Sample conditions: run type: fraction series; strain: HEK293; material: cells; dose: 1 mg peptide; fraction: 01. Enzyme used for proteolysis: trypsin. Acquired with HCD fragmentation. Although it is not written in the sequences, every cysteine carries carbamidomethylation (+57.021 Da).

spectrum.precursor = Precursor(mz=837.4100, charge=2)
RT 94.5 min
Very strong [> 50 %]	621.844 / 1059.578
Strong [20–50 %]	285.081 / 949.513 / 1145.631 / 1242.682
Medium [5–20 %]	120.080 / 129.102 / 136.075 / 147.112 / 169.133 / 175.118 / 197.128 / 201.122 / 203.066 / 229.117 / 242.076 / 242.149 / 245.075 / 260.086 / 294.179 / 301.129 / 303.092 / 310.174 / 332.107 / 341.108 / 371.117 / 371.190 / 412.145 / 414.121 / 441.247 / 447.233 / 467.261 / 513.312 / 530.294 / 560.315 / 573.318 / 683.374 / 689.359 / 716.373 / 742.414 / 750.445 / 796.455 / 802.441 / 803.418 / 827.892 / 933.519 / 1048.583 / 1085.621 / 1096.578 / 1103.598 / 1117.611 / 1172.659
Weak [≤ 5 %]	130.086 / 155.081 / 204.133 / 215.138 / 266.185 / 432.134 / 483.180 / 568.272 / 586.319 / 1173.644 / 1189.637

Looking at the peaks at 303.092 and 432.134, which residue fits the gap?
Subtraction gives 129.042, which matches the residue mass of glutamate (E) (129.043).

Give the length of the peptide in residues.
14 amino acid residues.

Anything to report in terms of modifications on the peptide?
Yes, list carbamylation on the N-terminus.

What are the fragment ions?
y1 +K 147.112, y2 +Y 310.174, y3 +H 447.233, y4 +I 560.315, y5 +E 689.359, y6 +L 802.441, y7 +F 949.513, y8 +V 1048.583, y9 +P 1145.631, y9^2 573.318, y10 +P 1242.682, y10^2 621.844, b3 +(carb)-GSD 303.092, b4 +E 432.134, y1-H2O 129.102, y1-NH3 130.086, b3-H2O 285.081, b4-H2O 414.121, internal PV-CO 169.133, internal PV 197.128, internal SD 203.066, internal DE 245.075, internal PPV 294.179, internal HY 301.129, internal SDE 332.107, internal PPVF 441.247, internal PVFLE 586.319, internal PPVFLE 683.374, immonium F 120.080, immonium Y 136.075

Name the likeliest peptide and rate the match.
1. (carb)-GSDEPPVFLEIHYK - 99%

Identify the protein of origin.
Cytosol aminopeptidase (LAP3, P28838), residues 254 to 267.

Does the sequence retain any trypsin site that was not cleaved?
No.